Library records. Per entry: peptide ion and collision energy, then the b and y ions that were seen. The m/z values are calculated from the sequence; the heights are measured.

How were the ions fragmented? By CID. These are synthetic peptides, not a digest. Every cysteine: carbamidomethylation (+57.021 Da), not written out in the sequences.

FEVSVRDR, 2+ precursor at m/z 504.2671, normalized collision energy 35
175.1190/42 <y1>
273.1613/2 <y4^2>
277.1183/19 <b2>
290.1459/4 <y2>
316.6774/5 <y5^2>
366.2116/73 <y6^2>
376.1867/4 <b3>
417.2112/2 <b7^2>
430.7329/6 <y7^2>
446.2470/3 <y3>
463.2187/3 <b4>
545.3154/2 <y4>
562.2871/1 <b5>
632.3475/4 <y5>
718.3882/4 <b6>
731.4158/6 <y6>
833.4152/100 <b7>
860.4584/2 <y7>

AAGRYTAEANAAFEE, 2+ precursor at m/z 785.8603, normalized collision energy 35
277.1030/27 <y2>
346.1797/1 <b7^2>
356.2041/3 <b4>
424.1714/29 <y3>
446.2196/1 <b9^2>
495.2086/17 <y4>
503.2411/3 <b10^2>
519.2674/5 <b5>
538.7596/15 <b11^2>
566.2457/19 <y5>
574.2782/24 <b12^2>
620.3151/17 <b6>
647.8124/37 <b13^2>
680.2886/19 <y6>
686.3124/2 <y12^2>
691.3522/25 <b7>
712.3337/92 <b14^2>
714.8231/10 <y13^2>
750.3417/5 <y14^2>
751.3257/23 <y7>
820.3948/43 <b8>
880.3683/13 <y8>
891.4319/39 <b9>
951.4054/9 <y9>
1005.4749/32 <b10>
1052.4531/5 <y10>
1076.5120/66 <b11>
1147.5491/100 <b12>
1215.5165/2 <y11>
1294.6174/59 <b13>
1371.6176/1 <y12>
1423.6600/1 <b14>
1428.6390/1 <y13>

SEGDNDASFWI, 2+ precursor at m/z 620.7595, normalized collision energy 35
217.0819/2 <b2>
274.1034/1 <b3>
318.1812/52 <y2>
389.1303/5 <b4>
465.2496/34 <y3>
503.1732/13 <b5>
552.2817/37 <y4>
689.2373/32 <b7>
738.3457/10 <y6>
776.2693/32 <b8>
852.3887/7 <y7>
923.3377/100 <b9>
967.4156/1 <y8>
1024.4370/2 <y9>
1109.4170/92 <b10>

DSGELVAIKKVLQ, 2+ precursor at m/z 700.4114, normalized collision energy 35
203.0663/1 <b2>
260.0877/10 <b3>
260.1605/10 <y2>
359.2289/4 <y3>
364.7551/1 <y6^2>
389.1303/28 <b4>
400.2737/2 <y7^2>
449.8078/7 <y8^2>
457.2531/6 <b9^2>
487.3239/25 <y4>
502.2144/54 <b5>
506.3499/22 <y9^2>
521.3006/1 <b10^2>
570.8348/26 <b11^2>
570.8712/26 <y10^2>
599.3819/34 <y11^2>
601.2828/54 <b6>
615.4188/55 <y5>
627.3768/66 <b12^2>
642.8979/100 <y12^2>
672.3199/50 <b7>
728.5029/32 <y6>
785.4039/38 <b8>
799.5400/81 <y7>
898.6084/43 <y8>
913.4989/3 <b9>
1011.6925/13 <y9>
1041.5939/17 <b10>
1140.6624/36 <b11>
1140.7351/36 <y10>
1197.7566/1 <y11>
1253.7463/8 <b12>
1284.7886/1 <y12>

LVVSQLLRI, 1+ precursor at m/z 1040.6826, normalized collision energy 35
288.2030/1 <y2>
312.2282/1 <b3>
399.2602/1 <b4>
401.2871/1 <y3>
514.3712/1 <y4>
527.3188/2 <b5>
640.4028/4 <b6>
642.4297/1 <y5>
729.4617/1 <y6>
753.4869/2 <b7>
828.5302/1 <y7>
909.5880/14 <b8>
927.5986/100 <y8>

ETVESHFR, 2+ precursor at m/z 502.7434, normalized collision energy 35
175.1190/18 <y1>
231.0975/15 <b2>
273.6428/24 <y4^2>
322.1874/47 <y2>
330.1660/5 <b3>
338.1641/19 <y5^2>
342.1534/3 <b6^2>
387.6983/92 <y6^2>
415.6876/16 <b7^2>
438.2221/43 <y7^2>
459.2086/49 <b4>
459.2463/49 <y3>
546.2406/93 <b5>
546.2783/93 <y4>
675.3209/100 <y5>
683.2995/16 <b6>
774.3893/85 <y6>
830.3679/16 <b7>
875.4370/7 <y7>

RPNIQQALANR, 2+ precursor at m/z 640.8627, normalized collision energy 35
254.1611/13 <b2>
289.1619/4 <y2>
305.1770/1 <b5^2>
336.6930/1 <y6^2>
360.1990/11 <y3>
368.2041/6 <b3>
369.2063/8 <b6^2>
400.7223/3 <y7^2>
404.7249/24 <b7^2>
457.2643/3 <y8^2>
461.2669/10 <b8^2>
473.2831/9 <y4>
481.2881/14 <b4>
496.7854/9 <b9^2>
514.2858/1 <y9^2>
544.3202/16 <y5>
553.8069/4 <b10^2>
562.8122/26 <y10^2>
609.3467/40 <b5>
672.3787/12 <y6>
737.4053/25 <b6>
800.4373/19 <y7>
808.4424/48 <b7>
913.5214/16 <y8>
921.5265/77 <b8>
992.5636/49 <b9>
1027.5643/23 <y9>
1106.6066/70 <b10>
1124.6171/100 <y10>

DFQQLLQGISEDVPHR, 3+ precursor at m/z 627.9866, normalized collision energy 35
175.1190/1 <y1>
205.1190/1 <y3^2>
254.6532/3 <y4^2>
263.1026/11 <b2>
312.1666/1 <y5^2>
312.1779/1 <y2>
376.6879/2 <y6^2>
391.1612/10 <b3>
409.2306/29 <y3>
420.2039/11 <y7^2>
476.7460/2 <y8^2>
505.2567/21 <y9^2>
508.2990/11 <y4>
519.2198/9 <b4>
569.2860/33 <y10^2>
623.3260/1 <y5>
632.3038/2 <b5>
682.3701/51 <y12^2>
745.3879/11 <b6>
746.3994/100 <y13^2>
752.3686/3 <y6>
810.4286/77 <y14^2>
839.4006/13 <y7>
873.4465/4 <b7>
883.9628/1 <y15^2>
930.4680/2 <b8>
952.4847/1 <y8>
1009.5061/8 <y9>
1043.5520/2 <b9>
1130.5841/1 <b10>
1137.5647/1 <y10>
1250.6488/1 <y11>
1259.6266/1 <b11>
1363.7328/1 <y12>
1374.6536/1 <b12>
1473.7220/1 <b13>

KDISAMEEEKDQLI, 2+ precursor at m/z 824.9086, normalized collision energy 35
244.1292/5 <b2>
245.1860/1 <y2>
357.2133/13 <b3>
373.2445/2 <y3>
388.1864/1 <b7^2>
444.2453/3 <b4>
488.2715/4 <y4>
502.2508/1 <y8^2>
515.2824/11 <b5>
517.2289/1 <b9^2>
581.2764/3 <b10^2>
603.2896/1 <y10^2>
616.3665/11 <y5>
638.7899/7 <b11^2>
646.3229/36 <b6>
702.8192/27 <b12^2>
745.4091/43 <y6>
759.3613/100 <b13^2>
775.3655/29 <b7>
874.4517/10 <y7>
904.4081/20 <b8>
1003.4942/21 <y8>
1033.4507/28 <b9>
1134.5347/16 <y9>
1161.5457/21 <b10>
1205.5718/9 <y10>
1276.5725/16 <b11>
1292.6039/10 <y11>
1404.6311/4 <b12>
1405.6879/8 <y12>
1517.7152/1 <b13>
1520.7148/8 <y13>

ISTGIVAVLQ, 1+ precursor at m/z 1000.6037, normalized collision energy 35
302.1711/1 <b3>
359.1925/1 <b4>
359.2289/1 <y3>
430.2660/6 <y4>
472.2766/2 <b5>
529.3344/14 <y5>
571.3450/10 <b6>
642.3821/25 <b7>
642.4185/25 <y6>
699.4399/2 <y7>
741.4505/100 <b8>
800.4876/6 <y8>
854.5346/90 <b9>
887.5197/1 <y9>

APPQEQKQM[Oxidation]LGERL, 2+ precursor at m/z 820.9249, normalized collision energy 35
266.1499/1 <b3>
288.2030/4 <y2>
394.2085/4 <b4>
417.2456/3 <y3>
454.2352/1 <b8^2>
474.2671/18 <y4>
523.2511/12 <b5>
584.2950/1 <b10^2>
587.3511/10 <y5>
624.3243/2 <y10^2>
651.3097/10 <b6>
677.3270/1 <b12^2>
734.3865/12 <y6>
736.8799/100 <y12^2>
755.3776/23 <b13^2>
779.4046/28 <b7>
785.4063/96 <y13^2>
862.4451/20 <y7>
907.4632/4 <b8>
990.5401/11 <y8>
1054.4987/12 <b9>
1118.5986/14 <y9>
1167.5826/7 <b10>
1224.6041/2 <b11>
1247.6412/9 <y10>
1353.6467/6 <b12>
1375.6998/16 <y11>
1472.7526/35 <y12>
1569.8053/1 <y13>